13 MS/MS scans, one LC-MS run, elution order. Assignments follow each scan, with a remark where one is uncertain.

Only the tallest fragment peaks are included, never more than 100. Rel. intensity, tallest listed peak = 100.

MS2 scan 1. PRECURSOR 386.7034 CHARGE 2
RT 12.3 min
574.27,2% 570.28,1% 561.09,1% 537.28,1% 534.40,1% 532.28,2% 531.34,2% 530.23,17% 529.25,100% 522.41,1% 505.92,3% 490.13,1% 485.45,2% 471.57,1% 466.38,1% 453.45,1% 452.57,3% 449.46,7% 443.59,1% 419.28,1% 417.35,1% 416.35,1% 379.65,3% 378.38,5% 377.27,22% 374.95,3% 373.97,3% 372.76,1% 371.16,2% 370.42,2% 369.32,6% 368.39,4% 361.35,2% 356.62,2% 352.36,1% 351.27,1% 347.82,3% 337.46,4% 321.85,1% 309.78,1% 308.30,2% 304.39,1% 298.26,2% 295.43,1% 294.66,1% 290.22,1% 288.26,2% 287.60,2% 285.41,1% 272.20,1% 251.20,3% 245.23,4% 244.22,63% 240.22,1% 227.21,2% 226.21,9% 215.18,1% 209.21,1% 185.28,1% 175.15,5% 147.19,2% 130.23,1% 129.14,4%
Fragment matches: 129.14 y1-H2O | 226.21 b2-H2O or y2-H2O | 244.22 y2 or b2 | 377.27 precursor-H2O++ | 529.25 y5 or b5
Ranked matches:
#1 GWSTPPK, 55%
#2 KDMGPPK, 5%

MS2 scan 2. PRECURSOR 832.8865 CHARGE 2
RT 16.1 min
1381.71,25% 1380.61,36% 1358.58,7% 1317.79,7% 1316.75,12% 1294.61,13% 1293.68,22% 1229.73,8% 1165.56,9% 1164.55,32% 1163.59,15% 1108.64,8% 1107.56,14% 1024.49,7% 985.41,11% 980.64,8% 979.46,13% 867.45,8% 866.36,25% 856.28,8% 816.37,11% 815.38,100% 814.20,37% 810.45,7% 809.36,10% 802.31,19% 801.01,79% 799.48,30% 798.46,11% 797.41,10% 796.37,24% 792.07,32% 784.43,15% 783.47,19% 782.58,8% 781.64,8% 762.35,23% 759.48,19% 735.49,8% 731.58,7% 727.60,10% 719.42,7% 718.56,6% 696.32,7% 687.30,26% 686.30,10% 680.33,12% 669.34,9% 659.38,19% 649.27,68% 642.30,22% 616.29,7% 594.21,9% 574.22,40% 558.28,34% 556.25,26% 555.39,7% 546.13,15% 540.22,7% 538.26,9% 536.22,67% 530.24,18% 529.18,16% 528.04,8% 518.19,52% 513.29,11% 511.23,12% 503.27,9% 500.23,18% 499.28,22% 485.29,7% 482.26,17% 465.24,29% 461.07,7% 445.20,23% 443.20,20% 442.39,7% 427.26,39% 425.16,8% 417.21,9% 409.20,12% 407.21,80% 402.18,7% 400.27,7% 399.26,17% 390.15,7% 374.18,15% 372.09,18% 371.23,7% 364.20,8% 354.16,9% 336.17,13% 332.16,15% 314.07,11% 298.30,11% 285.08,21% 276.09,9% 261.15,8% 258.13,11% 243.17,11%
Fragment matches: 285.08 b2 | 354.16 b3-H2O | 372.09 b3 | 409.20 y3 | 530.24 a5 | 540.22 b5-H2O | 558.28 b5 | 669.34 b6-NH3 | 680.33 y6 | 686.30 b6 | 759.48 y14++ | 799.48 b7 | 809.36 y7 | 856.28 b8 | 866.36 y8 | 867.45 y8 M+1 | 979.46 y9 | 980.64 y9 M+1 | 985.41 b9 | 1107.56 y10 | 1108.64 y10 M+1 | 1293.68 y12 | 1294.61 y12 M+1 | 1380.61 y13 | 1381.71 y13 M+1
Ranked matches:
#1 FHSGEQLGETLGM[+15.9949]SR, 99%
Mass error: -2.4 ppm | Share of listed intensity explained: 22% | Source protein: Bifunctional ligase/repressor BirA (birA, P06709) | Organism: Escherichia coli | Specificity: one end was not made by the enzyme

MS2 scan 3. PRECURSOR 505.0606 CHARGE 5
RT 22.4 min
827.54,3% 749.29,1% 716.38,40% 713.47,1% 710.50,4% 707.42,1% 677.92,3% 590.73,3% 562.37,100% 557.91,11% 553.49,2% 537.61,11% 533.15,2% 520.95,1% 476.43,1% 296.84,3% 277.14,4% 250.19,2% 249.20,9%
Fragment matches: 249.20 a2 | 277.14 b2 | 296.84 y5++ | 677.92 y18+++ | 707.42 y6 | 716.38 y19+++
Ranked matches:
#1 YIVN[+0.9840]GSHEANKLQDMLDGFIKK, 65%
#2 YIVNGSHEAN[+0.9840]KLQDMLDGFIKK, 15%
#3 YIVNGSHEANKLQ[+0.9840]DMLDGFIKK, 5%

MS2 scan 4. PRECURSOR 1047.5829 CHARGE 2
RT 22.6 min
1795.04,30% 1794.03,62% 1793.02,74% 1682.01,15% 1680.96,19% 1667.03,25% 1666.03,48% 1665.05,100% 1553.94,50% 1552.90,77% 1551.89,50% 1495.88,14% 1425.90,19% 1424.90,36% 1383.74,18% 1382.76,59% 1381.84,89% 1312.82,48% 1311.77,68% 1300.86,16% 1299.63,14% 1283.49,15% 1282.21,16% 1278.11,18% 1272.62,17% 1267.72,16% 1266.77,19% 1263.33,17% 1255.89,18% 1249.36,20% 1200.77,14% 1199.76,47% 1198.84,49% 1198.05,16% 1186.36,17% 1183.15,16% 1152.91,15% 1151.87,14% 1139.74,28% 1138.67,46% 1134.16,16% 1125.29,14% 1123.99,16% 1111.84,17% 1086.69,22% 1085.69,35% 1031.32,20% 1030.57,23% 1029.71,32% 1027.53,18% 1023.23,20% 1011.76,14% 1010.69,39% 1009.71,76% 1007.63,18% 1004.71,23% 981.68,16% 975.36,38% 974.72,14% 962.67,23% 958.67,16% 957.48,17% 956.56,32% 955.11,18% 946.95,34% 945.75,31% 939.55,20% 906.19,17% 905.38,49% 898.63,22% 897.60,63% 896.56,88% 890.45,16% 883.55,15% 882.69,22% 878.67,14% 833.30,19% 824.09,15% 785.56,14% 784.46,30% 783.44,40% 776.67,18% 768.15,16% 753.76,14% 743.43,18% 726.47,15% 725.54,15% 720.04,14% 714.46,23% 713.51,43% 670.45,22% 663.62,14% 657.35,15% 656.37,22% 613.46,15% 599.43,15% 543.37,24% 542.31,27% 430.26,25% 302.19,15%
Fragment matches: 302.19 y2 | 430.26 y3 | 542.31 b5 | 543.37 y4 | 599.43 b6 | 656.37 y5 or y11++ | 670.45 b7 | 713.51 y6 | 714.46 y6 M+1 | 783.44 b8 | 896.56 b9 | 897.60 b9 M+1 | 905.38 y16++ | 939.55 y8-NH3 | 945.75 b18++ | 956.56 y8 | 957.48 y8 M+1 | 962.67 y17++ | 981.68 a10 | 1009.71 b10 | 1010.69 b10 M+1 | 1085.69 y9 | 1086.69 y9 M+1 | 1138.67 b11 | 1139.74 b11 M+1 | 1198.84 y10 | 1199.76 y10 M+1 | 1266.77 b12 | 1267.72 b12 M+1 | 1311.77 y11 | 1312.82 y11 M+1 | 1381.84 b13 | 1382.76 b13 M+1 | 1424.90 y12 | 1425.90 y12 M+1 | 1495.88 y13 | 1551.89 b15 | 1552.90 y14 | 1553.94 y14 M+1 | 1665.05 b16 | 1666.03 b16 M+1 | 1680.96 y15 | 1682.01 y15 M+1 | 1793.02 b17 | 1794.03 b17 M+1
Ranked matches:
#1 GIDKQGALLLEQDGIIKPW, 99%
Mass error: -0.4 ppm | Share of listed intensity explained: 64% | Source protein: Bifunctional ligase/repressor BirA (birA, P06709) | Organism: Escherichia coli | Specificity: one end was not made by the enzyme

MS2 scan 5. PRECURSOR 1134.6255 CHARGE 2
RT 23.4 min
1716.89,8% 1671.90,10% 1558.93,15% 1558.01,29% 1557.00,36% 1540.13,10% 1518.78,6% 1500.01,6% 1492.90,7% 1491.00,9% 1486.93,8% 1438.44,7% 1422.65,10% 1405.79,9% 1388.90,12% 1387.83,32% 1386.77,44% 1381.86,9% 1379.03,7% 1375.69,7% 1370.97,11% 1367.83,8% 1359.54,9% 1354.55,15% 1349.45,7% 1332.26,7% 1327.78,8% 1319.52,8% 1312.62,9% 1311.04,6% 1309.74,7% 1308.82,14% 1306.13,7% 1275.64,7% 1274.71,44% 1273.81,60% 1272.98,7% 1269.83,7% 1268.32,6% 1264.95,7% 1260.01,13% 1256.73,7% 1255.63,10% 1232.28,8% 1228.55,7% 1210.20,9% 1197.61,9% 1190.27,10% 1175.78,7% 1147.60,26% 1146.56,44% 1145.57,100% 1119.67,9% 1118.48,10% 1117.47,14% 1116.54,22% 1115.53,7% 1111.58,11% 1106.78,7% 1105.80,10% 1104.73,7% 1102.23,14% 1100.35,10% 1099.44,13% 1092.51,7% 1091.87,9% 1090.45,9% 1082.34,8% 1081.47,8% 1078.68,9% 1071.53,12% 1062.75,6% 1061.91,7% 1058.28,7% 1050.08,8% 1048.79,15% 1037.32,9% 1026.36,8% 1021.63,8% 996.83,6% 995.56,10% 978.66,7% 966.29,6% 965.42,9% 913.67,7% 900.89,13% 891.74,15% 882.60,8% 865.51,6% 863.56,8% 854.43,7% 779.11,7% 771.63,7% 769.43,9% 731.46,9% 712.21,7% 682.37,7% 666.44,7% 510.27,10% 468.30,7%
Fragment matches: 731.46 y7 | 769.43 b7 | 779.11 y14++ | 854.43 a8 | 865.51 b8-NH3 | 882.60 b8 | 900.89 y16++ | 978.66 b9-NH3 | 995.56 b9 | 1021.63 y18++ | 1048.79 y9 | 1105.80 b10-H2O | 1145.57 y10 | 1146.56 y10 M+1 | 1255.63 y11-H2O | 1273.81 y11 | 1274.71 y11 M+1 | 1386.77 y12 | 1387.83 y12 M+1 | 1500.01 y13 | 1557.00 y14 | 1558.01 y14 M+1 | 1671.90 y15
Ranked matches:
#1 LLLEQDGIIKPWMGGEISLR, 99%
Mass error: +0.7 ppm | Share of listed intensity explained: 43% | Source protein: Bifunctional ligase/repressor BirA (birA, P06709) | Organism: Escherichia coli | Specificity: one end was not made by the enzyme

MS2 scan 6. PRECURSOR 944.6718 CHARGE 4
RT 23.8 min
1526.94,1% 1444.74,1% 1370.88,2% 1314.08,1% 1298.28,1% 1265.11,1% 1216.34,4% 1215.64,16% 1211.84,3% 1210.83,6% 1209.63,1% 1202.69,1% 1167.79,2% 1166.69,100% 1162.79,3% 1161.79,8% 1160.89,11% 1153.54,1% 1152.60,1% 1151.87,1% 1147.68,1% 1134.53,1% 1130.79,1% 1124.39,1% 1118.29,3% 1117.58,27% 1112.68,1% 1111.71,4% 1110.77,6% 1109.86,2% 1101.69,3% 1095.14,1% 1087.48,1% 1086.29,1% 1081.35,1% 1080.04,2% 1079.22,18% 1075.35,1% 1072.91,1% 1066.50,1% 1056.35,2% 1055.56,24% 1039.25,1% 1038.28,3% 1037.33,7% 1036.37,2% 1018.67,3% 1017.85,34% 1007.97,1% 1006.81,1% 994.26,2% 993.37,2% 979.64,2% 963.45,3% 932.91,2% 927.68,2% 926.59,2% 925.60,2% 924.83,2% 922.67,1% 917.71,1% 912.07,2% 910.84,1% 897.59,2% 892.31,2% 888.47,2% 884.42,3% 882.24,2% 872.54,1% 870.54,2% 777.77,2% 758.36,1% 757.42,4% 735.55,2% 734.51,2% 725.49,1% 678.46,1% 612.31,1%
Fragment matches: 757.42 y7 | 758.36 y7 M+1 | 979.64 y17++ | 1017.85 y26+++ | 1055.56 y27+++ | 1079.22 y28+++ | 1101.69 y19++ | 1117.58 y29+++ | 1166.69 y30+++
Ranked matches:
#1 MFFDALYDEDVVKEDAFYSWESSKDPAEQQGK as its M+1 isotope, 15%
#2 MFFDALYDEDVVKEDAFYSWESSKDPAEQQ[+0.9840]GK, 15%
#3 MFFDALYDEDVVKEDAFYSWESSKDPAEQ[+0.9840]QGK, 15%

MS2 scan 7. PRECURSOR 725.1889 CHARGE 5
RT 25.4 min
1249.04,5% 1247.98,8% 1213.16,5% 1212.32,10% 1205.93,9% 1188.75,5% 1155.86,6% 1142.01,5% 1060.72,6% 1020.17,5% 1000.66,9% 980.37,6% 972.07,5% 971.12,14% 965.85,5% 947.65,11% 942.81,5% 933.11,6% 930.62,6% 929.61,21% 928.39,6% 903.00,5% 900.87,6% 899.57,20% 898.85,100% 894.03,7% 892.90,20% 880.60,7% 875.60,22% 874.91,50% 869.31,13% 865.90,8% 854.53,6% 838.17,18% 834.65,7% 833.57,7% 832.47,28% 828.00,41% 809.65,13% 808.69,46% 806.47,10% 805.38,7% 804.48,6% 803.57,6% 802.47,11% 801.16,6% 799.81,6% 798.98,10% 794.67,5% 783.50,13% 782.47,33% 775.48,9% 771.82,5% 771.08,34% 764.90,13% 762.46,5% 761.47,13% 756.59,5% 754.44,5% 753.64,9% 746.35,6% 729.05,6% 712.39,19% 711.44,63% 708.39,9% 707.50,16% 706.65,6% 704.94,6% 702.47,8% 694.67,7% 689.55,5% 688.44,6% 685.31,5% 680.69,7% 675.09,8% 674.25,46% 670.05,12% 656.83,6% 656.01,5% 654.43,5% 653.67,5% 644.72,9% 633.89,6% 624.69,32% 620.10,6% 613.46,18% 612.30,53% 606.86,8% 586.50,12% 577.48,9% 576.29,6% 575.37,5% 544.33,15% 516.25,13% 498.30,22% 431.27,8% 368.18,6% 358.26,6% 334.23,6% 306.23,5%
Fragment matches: 498.30 y4 | 612.30 y5 | 613.46 y5 M+1 | 624.69 b17+++ or y18-H2O+++ | 711.44 y6 | 712.39 y6 M+1 | 771.08 b22+++ | 782.47 y7 | 783.50 y7 M+1 | 808.69 b23+++ | 828.00 y16++ | 874.91 b25+++ | 898.85 b26+++ | 929.61 y8 | 930.62 y8 M+1 | 947.65 b27+++ | 1000.66 y9 | 1212.32 b23++
Ranked matches:
#1 VIGTLEEVHMPQN[+0.9840]GINHPGITALAQAFAVNPLLR, 55%
#2 VIGTLEEVHMPQNGIN[+0.9840]HPGITALAQAFAVNPLLR, 20%

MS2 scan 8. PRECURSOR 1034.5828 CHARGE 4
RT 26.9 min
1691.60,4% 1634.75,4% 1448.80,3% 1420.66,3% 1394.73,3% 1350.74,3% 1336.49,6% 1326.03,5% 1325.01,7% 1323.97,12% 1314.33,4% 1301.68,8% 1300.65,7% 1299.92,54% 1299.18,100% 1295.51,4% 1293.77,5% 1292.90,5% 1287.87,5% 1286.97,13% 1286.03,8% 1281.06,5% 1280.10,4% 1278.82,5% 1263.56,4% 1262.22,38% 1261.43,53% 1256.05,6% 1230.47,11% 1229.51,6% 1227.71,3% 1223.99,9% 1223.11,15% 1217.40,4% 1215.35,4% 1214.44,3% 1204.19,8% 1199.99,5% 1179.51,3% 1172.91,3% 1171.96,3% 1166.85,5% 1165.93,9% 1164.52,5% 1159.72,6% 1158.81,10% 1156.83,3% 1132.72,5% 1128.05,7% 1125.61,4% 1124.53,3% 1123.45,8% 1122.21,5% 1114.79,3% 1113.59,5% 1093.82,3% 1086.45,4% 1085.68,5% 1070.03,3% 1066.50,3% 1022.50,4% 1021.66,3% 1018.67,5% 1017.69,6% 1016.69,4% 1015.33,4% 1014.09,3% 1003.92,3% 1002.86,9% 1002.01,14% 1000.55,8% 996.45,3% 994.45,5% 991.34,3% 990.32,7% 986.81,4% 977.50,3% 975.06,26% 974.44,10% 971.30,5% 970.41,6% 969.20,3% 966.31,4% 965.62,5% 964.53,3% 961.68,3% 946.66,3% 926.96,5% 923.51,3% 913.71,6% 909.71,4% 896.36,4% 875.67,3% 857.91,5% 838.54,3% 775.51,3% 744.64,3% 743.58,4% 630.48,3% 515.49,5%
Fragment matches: 994.45 b9 | 1000.55 y10 | 1002.01 y19++ | 1113.59 y11 | 1114.79 y11 M+1 | 1123.45 b10 | 1124.53 b10 M+1 | 1165.93 y32+++ | 1223.11 y34+++ | 1230.47 b34-H2O+++ | 1323.97 y13 | 1325.01 y13 M+1 | 1691.60 y31++
Ranked matches:
#1 LQLNGNLQLELAQVLAQERPKLPEDPLLSGLLDSPALK as its M+1 isotope, 50%
#2 LQLN[+0.9840]GNLQLELAQVLAQERPKLPEDPLLSGLLDSPALK, 25%

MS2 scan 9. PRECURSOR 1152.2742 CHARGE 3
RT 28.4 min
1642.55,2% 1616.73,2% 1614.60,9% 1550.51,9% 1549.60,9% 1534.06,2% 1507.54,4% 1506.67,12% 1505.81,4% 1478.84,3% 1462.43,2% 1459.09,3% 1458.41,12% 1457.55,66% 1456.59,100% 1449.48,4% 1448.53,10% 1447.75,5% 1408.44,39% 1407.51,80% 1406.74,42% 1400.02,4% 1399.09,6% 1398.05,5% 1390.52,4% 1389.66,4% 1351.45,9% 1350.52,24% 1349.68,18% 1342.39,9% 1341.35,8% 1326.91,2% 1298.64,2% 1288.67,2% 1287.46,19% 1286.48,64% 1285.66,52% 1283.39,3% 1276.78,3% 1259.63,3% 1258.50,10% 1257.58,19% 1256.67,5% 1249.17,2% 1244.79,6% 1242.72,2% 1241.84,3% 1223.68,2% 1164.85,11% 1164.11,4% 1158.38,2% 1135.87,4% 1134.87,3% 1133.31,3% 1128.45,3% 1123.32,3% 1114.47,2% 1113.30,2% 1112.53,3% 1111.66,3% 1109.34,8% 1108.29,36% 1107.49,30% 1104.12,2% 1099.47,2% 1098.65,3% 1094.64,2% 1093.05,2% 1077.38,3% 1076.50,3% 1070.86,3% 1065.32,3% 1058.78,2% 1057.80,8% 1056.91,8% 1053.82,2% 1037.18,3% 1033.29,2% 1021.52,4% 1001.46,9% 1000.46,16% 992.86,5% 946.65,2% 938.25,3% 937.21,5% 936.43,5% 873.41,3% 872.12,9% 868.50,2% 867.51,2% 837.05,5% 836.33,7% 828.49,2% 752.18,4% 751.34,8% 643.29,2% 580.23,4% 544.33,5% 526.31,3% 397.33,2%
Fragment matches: 526.31 b5-H2O | 544.33 b5 | 643.29 b6 | 751.34 y13++ | 867.51 b8-H2O | 872.12 y16++ | 1000.46 y18++ | 1056.91 y19++ | 1107.49 y20++ | 1128.45 b10 | 1164.11 y21++ | 1223.68 b11-H2O | 1256.67 y11-H2O | 1257.58 y22++ or y11-NH3 | 1285.66 y23++ | 1349.68 y24++ | 1406.74 y25++ | 1456.59 y26++ | 1462.43 b27++ | 1505.81 y27++ | 1549.60 y28++
Ranked matches:
#1 VEESVVNQGWITLQEAGINLDRN[+0.9840]TLAAMLIR, 55%
#2 VEESVVNQGWITLQEAGIN[+0.9840]LDRNTLAAMLIR, 20%

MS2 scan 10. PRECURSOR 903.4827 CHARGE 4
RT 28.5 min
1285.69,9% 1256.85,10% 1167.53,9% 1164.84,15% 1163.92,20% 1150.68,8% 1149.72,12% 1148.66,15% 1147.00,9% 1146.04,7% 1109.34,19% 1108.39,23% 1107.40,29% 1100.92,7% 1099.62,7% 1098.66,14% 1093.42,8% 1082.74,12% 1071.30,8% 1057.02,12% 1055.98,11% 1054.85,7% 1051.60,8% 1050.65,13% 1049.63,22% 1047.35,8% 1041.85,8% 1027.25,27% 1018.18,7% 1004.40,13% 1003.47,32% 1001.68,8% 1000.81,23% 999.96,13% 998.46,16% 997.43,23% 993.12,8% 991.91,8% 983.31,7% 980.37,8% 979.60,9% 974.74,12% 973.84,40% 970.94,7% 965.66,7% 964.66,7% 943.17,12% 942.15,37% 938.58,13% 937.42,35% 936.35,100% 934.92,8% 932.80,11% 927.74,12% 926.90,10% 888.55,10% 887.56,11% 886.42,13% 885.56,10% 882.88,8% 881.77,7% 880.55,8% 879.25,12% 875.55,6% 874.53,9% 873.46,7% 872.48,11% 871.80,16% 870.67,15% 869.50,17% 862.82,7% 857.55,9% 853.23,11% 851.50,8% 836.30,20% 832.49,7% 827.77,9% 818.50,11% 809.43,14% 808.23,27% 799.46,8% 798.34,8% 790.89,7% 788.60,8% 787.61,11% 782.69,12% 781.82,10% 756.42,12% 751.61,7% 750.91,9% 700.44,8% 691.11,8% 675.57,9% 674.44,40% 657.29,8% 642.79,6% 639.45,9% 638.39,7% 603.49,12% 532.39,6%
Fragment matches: 532.39 y4 | 603.49 y5 | 674.44 y6 | 675.57 y6 M+1 | 700.44 b6 | 751.61 y13++ | 787.61 y7 | 934.92 b16++ | 936.35 y17++ | 942.15 b25+++ | 1000.81 y18++ | 1003.47 y9 | 1004.40 y9 M+1 | 1057.02 y19++ | 1098.66 b10 | 1099.62 b10 M+1 | 1285.69 y23++
Ranked matches:
#1 RVEESVVNQGWITLQEAGINLDRN[+0.9840]TLAAMLIR, 70%
#2 RVEESVVNQGWITLQEAGIN[+0.9840]LDRNTLAAMLIR, 15%
Source protein: Bifunctional ligase/repressor BirA (birA, P06709) | Organism: Escherichia coli

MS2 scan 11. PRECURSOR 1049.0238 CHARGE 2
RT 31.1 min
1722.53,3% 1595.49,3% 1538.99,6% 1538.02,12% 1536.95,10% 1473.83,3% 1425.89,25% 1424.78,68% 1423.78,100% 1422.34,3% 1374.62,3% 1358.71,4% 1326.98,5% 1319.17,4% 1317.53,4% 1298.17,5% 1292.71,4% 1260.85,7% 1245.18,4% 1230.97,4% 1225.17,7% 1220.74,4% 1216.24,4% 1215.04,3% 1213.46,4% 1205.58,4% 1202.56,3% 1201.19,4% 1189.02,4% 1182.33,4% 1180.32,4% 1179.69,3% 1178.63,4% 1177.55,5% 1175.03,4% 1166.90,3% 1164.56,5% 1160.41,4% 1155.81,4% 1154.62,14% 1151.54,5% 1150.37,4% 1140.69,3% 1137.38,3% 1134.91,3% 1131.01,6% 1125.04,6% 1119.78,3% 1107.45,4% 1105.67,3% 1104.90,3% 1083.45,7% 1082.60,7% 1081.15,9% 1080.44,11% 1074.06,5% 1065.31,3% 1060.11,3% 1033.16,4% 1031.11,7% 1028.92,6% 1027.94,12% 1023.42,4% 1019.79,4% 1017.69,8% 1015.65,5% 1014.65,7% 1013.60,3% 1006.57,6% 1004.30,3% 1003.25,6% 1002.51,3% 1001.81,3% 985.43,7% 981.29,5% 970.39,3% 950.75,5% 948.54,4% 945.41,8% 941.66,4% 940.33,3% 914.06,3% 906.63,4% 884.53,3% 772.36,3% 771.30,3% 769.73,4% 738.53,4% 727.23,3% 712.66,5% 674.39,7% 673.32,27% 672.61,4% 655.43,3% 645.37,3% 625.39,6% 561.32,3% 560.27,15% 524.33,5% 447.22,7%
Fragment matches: 447.22 b4 | 560.27 b5 | 561.32 b5 M+1 | 625.39 y5 | 645.37 a6 | 673.32 b6 | 674.39 b6 M+1 | 738.53 y6 | 1014.65 b9 | 1015.65 b9 M+1 | 1082.60 y9 | 1358.71 b12 | 1423.78 y12 | 1424.78 y12 M+1 | 1536.95 y13
Ranked matches:
#1 DMEALLPLMNMVIYSIDK as its M+1 isotope, 55%
#2 DMEALLPLMN[+0.9840]MVIYSIDK, 5%

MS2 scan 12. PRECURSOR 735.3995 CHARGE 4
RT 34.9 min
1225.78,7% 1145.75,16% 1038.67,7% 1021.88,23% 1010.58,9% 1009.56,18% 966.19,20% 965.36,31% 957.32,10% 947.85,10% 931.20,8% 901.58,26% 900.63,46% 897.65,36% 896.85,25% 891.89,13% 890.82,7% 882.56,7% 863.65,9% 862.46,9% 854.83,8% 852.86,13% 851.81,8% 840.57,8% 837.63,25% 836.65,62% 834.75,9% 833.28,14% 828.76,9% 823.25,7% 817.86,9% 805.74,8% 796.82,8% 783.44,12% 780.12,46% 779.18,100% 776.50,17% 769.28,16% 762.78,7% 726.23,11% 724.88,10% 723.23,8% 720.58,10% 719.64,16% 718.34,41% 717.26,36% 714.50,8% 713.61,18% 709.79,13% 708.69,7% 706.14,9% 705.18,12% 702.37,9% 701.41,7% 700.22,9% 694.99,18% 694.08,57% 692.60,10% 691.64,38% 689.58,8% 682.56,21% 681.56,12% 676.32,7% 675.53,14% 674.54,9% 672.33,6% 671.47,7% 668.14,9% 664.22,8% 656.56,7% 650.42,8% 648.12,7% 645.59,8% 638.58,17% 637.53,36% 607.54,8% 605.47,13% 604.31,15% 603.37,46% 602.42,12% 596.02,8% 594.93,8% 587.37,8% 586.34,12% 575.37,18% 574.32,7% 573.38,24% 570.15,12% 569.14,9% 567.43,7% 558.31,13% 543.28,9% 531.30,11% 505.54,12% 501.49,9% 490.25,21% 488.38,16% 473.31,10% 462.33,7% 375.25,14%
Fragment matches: 375.25 y3 | 488.38 y4 | 505.54 b10++ | 637.53 y11++ | 674.54 y6 | 691.64 b13++ | 694.08 y12++ | 776.50 b15++ | 779.18 y14++ | 783.44 b8 | 833.28 b16++ | 836.65 y15++ | 862.46 y8 | 900.63 y16++ | 965.36 y17++ | 1009.56 b10 | 1010.58 b10 M+1 | 1021.88 y18++ | 1038.67 b19++ | 1145.75 y10 | 1225.78 b23++
Ranked matches:
#1 GIDKQGALLLEQDGIIKPWMGGEISLR as its M+1 isotope, 40%
#2 GIDKQGALLLEQ[+0.9840]DGIIKPWMGGEISLR, 30%
#3 GIDKQ[+0.9840]GALLLEQDGIIKPWMGGEISLR, 10%
Source protein: Bifunctional ligase/repressor BirA (birA, P06709) | Organism: Escherichia coli

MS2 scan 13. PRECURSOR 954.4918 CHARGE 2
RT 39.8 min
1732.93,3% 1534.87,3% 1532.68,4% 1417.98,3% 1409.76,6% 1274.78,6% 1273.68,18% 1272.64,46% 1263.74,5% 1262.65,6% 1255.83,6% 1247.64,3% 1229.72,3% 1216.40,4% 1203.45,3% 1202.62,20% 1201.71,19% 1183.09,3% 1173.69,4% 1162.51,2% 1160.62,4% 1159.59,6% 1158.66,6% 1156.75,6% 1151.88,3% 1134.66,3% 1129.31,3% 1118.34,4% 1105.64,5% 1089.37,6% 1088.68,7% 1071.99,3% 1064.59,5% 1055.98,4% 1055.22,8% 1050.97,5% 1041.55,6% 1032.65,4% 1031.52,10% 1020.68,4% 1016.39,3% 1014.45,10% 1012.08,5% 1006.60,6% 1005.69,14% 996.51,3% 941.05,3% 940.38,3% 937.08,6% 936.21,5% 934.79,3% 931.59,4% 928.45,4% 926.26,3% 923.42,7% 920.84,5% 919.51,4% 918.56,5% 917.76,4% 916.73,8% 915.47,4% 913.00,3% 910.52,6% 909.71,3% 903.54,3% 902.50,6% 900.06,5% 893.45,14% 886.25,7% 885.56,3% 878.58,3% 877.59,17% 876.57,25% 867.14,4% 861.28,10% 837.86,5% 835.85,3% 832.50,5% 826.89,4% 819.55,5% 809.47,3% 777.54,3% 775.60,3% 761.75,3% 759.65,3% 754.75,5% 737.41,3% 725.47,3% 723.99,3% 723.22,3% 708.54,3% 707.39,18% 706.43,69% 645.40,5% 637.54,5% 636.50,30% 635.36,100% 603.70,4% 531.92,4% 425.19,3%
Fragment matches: 635.36 y5 | 636.50 y5 M+1 | 645.40 b6 | 706.43 y6 | 707.39 y6 M+1 | 819.55 y7 | 876.57 y8 | 877.59 y8 M+1 | 885.56 b8-H2O | 1005.69 y9 | 1006.60 y9 M+1 | 1014.45 b9-H2O | 1134.66 y10 | 1202.62 b11 | 1203.45 b11 M+1 | 1273.68 b12 | 1274.78 b12 M+1
Ranked matches:
#1 AALELFEQ[+0.9840]EGLAPYLSR, 65%
#2 AALELFEQEGLAPYLSR as its M+1 isotope, 25%
Source protein: Bifunctional ligase/repressor BirA (birA, P06709) | Organism: Escherichia coli

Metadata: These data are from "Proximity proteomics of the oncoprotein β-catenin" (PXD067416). The sample was prepared from Homo sapiens. Sample conditions: strain: HEK293T; material: cells, streptavidin pull-down of biotinylated proteins; treatment: biotin; dose: 50 µM biotin; time: 18 h biotin labelling; medium: DMEM with 10% fetal bovine serum. The digestion used trypsin. Measured on LTQ Orbitrap Velos (CID). Fragment m/z values are accurate only to about 0.5.